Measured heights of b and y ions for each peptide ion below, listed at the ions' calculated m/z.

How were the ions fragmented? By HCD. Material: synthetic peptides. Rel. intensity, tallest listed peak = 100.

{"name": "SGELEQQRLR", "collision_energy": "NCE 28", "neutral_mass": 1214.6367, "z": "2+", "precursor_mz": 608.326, "MZ": [145.061, 175.119, 274.103, 288.203, 350.714, 387.187, 415.236, 444.304, 464.728, 471.778, 516.230, 536.299, 564.810, 572.363, 644.289, 700.421, 772.347, 829.464, 928.448, 1041.532], "ab": [22, 91, 85, 21, 56, 20, 11, 6, 4, 100, 11, 10, 8, 3, 4, 6, 3, 9, 30, 35], "ann": ["b2", "y1", "b3", "y2", "y5^2+", "b4", "y6^2+", "y3", "b8^2+", "y7^2+", "b5", "y8^2+", "y9^2+", "y4", "b6", "y5", "b7", "y6", "b8", "b9"]}

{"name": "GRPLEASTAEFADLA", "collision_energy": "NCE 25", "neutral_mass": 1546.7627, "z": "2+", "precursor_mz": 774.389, "MZ": [203.139, 214.130, 318.166, 389.203, 442.235, 506.757, 536.271, 553.309, 580.291, 615.809, 624.346, 673.323, 711.378, 729.865, 812.426, 883.463, 1012.506, 1159.574, 1230.611, 1345.638], "ab": [17, 5, 4, 4, 4, 24, 5, 7, 32, 21, 9, 100, 8, 25, 8, 15, 45, 16, 13, 37], "ann": ["y2", "b2", "y3", "y4", "b9^2+", "b10^2+", "y5", "b5", "b11^2+", "b12^2+", "b6", "b13^2+", "b7", "b14^2+", "b8", "b9", "b10", "b11", "b12", "b13"]}

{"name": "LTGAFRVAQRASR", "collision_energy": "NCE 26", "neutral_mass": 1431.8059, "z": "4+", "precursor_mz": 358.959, "MZ": [215.139, 333.188, 387.892, 394.230, 406.899, 440.581], "ab": [2, 1, 1, 1, 49, 100], "ann": ["b2", "y3", "y10^3+", "y7^2+", "y11^3+", "y12^3+"]}

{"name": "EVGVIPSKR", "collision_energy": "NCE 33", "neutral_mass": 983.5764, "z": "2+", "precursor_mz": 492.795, "MZ": [175.119, 229.118, 244.153, 286.140, 300.695, 378.740, 385.208, 390.246, 487.299, 498.292, 600.383, 699.451, 756.473], "ab": [72, 10, 4, 8, 2, 10, 8, 4, 100, 8, 50, 6, 76], "ann": ["y1", "b2", "y4^2+", "b3", "y5^2+", "y7^2+", "b4", "y3", "y4", "b5", "y5", "y6", "y7"]}

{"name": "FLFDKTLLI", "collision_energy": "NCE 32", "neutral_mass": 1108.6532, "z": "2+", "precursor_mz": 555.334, "MZ": [132.102, 245.186, 261.160, 408.228, 523.255, 587.413, 651.350, 702.440, 752.398, 849.508, 865.482, 962.592, 978.566], "ab": [66, 39, 95, 5, 9, 13, 14, 34, 33, 100, 51, 7, 20], "ann": ["y1", "y2", "b2", "b3", "b4", "y5", "b5", "y6", "b6", "y7", "b7", "y8", "b8"]}

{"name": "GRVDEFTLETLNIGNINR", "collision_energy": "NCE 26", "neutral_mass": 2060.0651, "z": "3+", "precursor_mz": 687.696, "MZ": [175.119, 289.162, 343.701, 400.722, 402.246, 403.196, 428.225, 457.264, 459.738, 507.788, 516.289, 524.259, 557.268, 573.310, 574.783, 631.325, 686.394, 704.336, 744.888, 800.437, 805.384, 817.431, 886.963, 913.521, 918.468, 924.479, 1014.569, 1047.510, 1143.612, 1148.558, 1261.642, 1375.685], "ab": [4, 9, 1, 4, 4, 5, 4, 2, 4, 2, 12, 12, 7, 100, 20, 5, 30, 9, 16, 69, 22, 2, 2, 14, 21, 1, 12, 21, 6, 16, 7, 8], "ann": ["y1", "y2", "y6^2+", "y7^2+", "y3", "b7^2+", "b4", "y8^2+", "b8^2+", "y9^2+", "y4", "b9^2+", "b5", "y5", "b10^2+", "b11^2+", "y6", "b6", "b13^2+", "y7", "b7", "y14^2+", "b16^2+", "y8", "b8", "y16^2+", "y9", "b9", "y10", "b10", "b11", "b12"]}

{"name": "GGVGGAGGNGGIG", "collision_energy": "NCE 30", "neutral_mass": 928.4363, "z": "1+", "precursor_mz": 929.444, "MZ": [399.199, 456.220, 513.242, 531.252, 602.289, 627.284, 684.306, 716.332, 741.327, 815.401, 854.411], "ab": [80, 100, 90, 74, 27, 71, 35, 74, 40, 27, 63], "ann": ["b6", "b7", "b8", "y7", "y8", "b9", "b10", "y10", "b11", "y11", "b12"]}

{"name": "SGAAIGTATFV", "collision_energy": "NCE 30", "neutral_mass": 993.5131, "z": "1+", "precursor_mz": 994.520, "MZ": [145.061, 216.098, 265.155, 287.135, 366.202, 400.219, 457.241, 538.287, 558.288, 595.309, 629.325, 708.393, 730.373, 877.441], "ab": [2, 35, 13, 100, 9, 40, 9, 3, 15, 4, 13, 7, 10, 2], "ann": ["b2", "b3", "y2", "b4", "y3", "b5", "b6", "y5", "b7", "y6", "b8", "y7", "b9", "b10"]}